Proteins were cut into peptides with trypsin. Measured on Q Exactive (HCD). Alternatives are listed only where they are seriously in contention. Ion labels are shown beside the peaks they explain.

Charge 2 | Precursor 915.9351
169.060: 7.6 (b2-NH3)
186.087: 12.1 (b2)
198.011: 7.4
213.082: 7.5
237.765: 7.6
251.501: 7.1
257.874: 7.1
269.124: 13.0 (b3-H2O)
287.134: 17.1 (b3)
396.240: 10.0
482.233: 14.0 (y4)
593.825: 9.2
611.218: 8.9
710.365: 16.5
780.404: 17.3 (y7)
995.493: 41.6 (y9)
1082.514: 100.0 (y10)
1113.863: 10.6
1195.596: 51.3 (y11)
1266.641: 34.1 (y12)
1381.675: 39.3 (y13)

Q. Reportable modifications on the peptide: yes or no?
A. No modifications to list.

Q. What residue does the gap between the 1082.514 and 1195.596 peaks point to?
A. Spacing 113.082 -> leucine or isoleucine (L/I), residue mass 113.084.

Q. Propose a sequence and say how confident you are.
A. GQTYDALSSQANISGYR - 0.99